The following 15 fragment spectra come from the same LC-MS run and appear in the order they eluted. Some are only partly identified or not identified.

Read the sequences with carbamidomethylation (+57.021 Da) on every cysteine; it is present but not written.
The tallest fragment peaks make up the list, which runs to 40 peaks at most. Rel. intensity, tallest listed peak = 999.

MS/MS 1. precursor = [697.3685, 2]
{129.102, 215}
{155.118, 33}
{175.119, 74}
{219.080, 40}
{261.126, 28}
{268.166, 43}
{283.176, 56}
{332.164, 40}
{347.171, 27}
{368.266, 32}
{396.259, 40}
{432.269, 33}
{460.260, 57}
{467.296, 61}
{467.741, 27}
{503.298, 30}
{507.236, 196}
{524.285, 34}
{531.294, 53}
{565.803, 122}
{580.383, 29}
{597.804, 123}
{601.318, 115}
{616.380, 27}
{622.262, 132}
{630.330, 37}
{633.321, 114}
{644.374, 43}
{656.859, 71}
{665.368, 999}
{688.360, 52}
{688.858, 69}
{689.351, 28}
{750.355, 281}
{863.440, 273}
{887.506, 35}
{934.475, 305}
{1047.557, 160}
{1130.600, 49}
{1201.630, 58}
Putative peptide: not identified

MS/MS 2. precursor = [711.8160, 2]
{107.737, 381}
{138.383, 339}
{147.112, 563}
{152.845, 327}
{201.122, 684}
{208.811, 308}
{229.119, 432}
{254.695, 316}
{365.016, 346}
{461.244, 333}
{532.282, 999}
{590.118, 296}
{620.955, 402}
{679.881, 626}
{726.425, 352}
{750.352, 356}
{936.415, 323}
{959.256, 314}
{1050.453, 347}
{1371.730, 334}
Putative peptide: DLGSNGEW[Dioxidation]AGATGR
Estimated probability: 0.40
Fragment matches: a2 (201.12) | b2 (229.12) | y5 (461.24) | y6 (532.28) | y7 (750.35) | y9 (936.42) | y10 (1050.45)

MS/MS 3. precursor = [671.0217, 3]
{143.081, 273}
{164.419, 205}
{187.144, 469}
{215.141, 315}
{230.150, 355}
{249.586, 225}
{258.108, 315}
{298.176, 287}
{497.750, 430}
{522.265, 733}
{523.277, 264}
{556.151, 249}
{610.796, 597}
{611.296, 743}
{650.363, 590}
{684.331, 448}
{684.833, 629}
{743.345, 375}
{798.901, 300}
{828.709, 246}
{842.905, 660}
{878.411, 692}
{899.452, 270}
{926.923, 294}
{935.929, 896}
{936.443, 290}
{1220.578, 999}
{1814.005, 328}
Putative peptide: LTTVTKFPETQN[Deamidated]KPYSR
Estimated probability: 0.80
Competing matches: LTTVTKFPETQ[Deamidated]NKPYSR (confidence 0.10)
Localization is not certain.
Fragment matches for the first candidate: a2 (187.14) | b2 (215.14) | int(TK) (230.15) | b3-H2O (298.18) | y8++ (497.75) | y4 (522.27) | y10++ (610.80) | y10++ isotope (611.30) | y5 (650.36) | y11++ (684.33) | y11++ isotope (684.83) | y13++ (798.90) | y10 (1220.58)

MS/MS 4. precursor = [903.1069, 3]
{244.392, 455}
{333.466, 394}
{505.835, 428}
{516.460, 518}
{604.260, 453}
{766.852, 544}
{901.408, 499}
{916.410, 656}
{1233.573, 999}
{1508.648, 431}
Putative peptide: GSTQFLSIAPGDPTTPGYPSKPGCDR with an M+1 precursor
Estimated probability: 0.60
Fragment matches: y5 (604.26) | y14++ (766.85) | y17++ (901.41) | y11 (1233.57)

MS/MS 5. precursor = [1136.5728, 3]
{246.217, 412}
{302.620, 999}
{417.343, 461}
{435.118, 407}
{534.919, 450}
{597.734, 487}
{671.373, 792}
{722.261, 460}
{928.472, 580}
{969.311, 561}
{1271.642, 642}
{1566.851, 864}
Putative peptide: TTDFPEAPKEEPVAAQEPVVETIEQPAEQVK with an M+1 precursor
Estimated probability: 0.60
Fragment matches: y6 (671.37) | y8 (928.47) | y11 (1271.64) | y14 (1566.85)

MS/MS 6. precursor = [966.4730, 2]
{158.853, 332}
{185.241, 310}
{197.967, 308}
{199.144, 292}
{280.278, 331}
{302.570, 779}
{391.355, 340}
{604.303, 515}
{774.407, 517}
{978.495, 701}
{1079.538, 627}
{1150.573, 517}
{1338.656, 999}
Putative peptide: VVSCFSTATGFAVGSVEGR with an M+1 precursor
Estimated probability: 0.90
PTMs: only the fixed ones
Backbone bonds with an ion: 7 of 18
Residues whose order the peaks leave open: S3-F5, S6-T7, G10-F11, A12-V13, G14-R19
Fragment matches: b2 (199.14) | y6 (604.30) | y8 (774.41) | y10 (978.50) | y11 (1079.54) | y12 (1150.57) | y14 (1338.66)

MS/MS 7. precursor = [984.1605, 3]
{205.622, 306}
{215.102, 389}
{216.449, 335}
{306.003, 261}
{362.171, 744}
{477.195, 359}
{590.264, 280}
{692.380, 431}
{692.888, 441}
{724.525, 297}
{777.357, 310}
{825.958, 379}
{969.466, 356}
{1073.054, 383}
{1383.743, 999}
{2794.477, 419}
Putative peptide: VDFVDVEYSEDGPLPAEQASQNVAIKK with an M+2 precursor
Estimated probability: 0.60
Fragment matches: b2 (215.10) | b3 (362.17) | int(DFVD) (477.20) | y13++ (692.38) | y16++ (825.96) | y20++ (1073.05) | y13 (1383.74)

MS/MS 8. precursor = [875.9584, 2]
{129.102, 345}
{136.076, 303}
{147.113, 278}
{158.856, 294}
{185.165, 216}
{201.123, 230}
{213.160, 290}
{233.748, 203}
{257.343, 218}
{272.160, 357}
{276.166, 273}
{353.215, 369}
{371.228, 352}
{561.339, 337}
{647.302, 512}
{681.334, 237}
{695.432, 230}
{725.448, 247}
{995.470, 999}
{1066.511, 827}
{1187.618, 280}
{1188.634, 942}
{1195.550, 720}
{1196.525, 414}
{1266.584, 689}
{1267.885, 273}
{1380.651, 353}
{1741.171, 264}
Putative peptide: IVSALAEAGGSLEDVYR with an M+1 precursor
Estimated probability: 0.90
PTMs: none
Backbone bonds with an ion: 6 of 16
Residues whose order the peaks leave open: I1-V2, S3-A4, G9-R17
Fragment matches: immonium Y (136.08) | a2 (185.17) | int(SL) (201.12) | b2 (213.16) | int(SAL) (272.16) | b4-H2O (353.22) | b4 (371.23) | y13-H2O++ (681.33) | y9 (995.47) | y10 (1066.51) | y11 (1195.55) | y12 (1266.58)

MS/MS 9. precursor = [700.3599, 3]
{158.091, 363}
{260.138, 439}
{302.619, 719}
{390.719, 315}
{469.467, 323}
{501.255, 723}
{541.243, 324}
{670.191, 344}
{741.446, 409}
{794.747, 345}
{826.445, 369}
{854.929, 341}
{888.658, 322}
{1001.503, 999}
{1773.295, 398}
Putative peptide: unknown

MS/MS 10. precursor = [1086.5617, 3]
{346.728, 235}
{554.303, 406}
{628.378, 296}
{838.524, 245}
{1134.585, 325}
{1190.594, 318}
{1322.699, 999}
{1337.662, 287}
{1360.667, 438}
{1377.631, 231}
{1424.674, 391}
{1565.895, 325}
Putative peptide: VTTVARPLSGPAGDPTLAQSFDQEAAAVLM[Oxidation]AR with an M+1 precursor
Estimated probability: 0.60
Fragment matches: b6 (628.38) | b8 (838.52) | y11 (1190.59) | b14 (1322.70) | y12 (1337.66) | y13 (1424.67)

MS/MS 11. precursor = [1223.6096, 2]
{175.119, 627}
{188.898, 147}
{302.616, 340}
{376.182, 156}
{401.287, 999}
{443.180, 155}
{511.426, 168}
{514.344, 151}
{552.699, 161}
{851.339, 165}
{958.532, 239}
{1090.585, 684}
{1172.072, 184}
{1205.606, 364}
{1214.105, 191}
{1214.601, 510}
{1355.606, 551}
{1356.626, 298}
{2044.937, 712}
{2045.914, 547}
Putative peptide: YGGYISGSAVREDANEIFDLLR with an M+1 precursor
Estimated probability: 0.60
Fragment matches: y1 (175.12) | y3 (401.29) | y9 (1090.59) | y10 (1205.61) | precursor-H2O++ (1214.11) | precursor-NH3++ (1214.60) | b13 (1355.61) | b19 (2044.94)

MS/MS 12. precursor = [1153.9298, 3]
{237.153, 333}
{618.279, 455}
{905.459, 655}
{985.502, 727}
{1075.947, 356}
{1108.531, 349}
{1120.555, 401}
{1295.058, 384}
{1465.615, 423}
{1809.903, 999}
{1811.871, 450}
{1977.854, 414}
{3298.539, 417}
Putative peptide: STFATQLGLDLAPSFVPGTGDIAAAAPFHQTSIR with an M+2 precursor
Estimated probability: 0.60
Fragment matches: b6-H2O (618.28) | y18++ (905.46) | y8 (985.50) | y22++ (1120.56) | y18 (1809.90)

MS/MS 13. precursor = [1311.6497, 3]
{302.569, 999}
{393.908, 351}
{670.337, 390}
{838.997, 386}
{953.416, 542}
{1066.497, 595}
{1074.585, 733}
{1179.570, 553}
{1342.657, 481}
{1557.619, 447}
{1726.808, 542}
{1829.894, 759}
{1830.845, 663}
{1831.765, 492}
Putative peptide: IADALDAIKYPAGSTIISEGDPGDAFYLLESGEADAFK with an M+2 precursor
Estimated probability: 0.60
Fragment matches: b7 (670.34) | y9 (953.42) | y10 (1066.50) | b10 (1074.59) | y11 (1179.57) | y12 (1342.66) | y17 (1829.89)

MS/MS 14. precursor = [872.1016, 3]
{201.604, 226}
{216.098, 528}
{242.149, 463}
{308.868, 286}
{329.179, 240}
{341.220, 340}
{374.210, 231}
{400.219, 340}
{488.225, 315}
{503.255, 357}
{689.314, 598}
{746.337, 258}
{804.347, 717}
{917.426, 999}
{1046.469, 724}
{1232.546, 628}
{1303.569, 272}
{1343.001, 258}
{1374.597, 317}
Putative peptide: SQLATQLPTWLAAWELDADEAQR with an M+1 precursor
Estimated probability: 0.95
Competing matches: SQLATQ[Deamidated]LPTWLAAWELDADEAQR (confidence 0.05)
The extra dalton could be deamidation or an isotope peak.
PTMs: none
Backbone bonds with an ion: 12 of 22
Residues whose order the peaks leave open: S1-Q2, T5-L11, A18-D19, A21-R23
Fragment matches for the first candidate: b2 (216.10) | int(QL) (242.15) | b3 (329.18) | y3 (374.21) | b4 (400.22) | y4 (503.26) | y6 (689.31) | y7 (804.35) | y8 (917.43) | y9 (1046.47) | y10 (1232.55) | y11 (1303.57) | y12 (1374.60)

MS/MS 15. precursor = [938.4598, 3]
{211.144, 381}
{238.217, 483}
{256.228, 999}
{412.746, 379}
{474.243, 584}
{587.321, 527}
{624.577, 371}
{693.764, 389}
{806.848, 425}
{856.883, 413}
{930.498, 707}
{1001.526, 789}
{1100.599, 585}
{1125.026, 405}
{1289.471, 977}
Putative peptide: DSETCHPDAFEPLLVVATELLNQGR with an M+2 precursor
Estimated probability: 0.90
PTMs: only the fixed ones
Backbone bonds with an ion: 8 of 24
Residues whose order the peaks leave open: D1-E11, T18-L20, N22-R25
Fragment matches: int(PL) (211.14) | y4 (474.24) | y5 (587.32) | b12++ (693.76) | b14++ (806.85) | y8 (930.50) | y9 (1001.53) | y10 (1100.60) | b11 (1289.47)

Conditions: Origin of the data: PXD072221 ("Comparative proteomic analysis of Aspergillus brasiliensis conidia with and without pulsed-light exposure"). The biological material was derived from Aspergillus brasiliensis CBS 101740. Peptides were generated by digestion with trypsin. Which instrument? Q Exactive HF.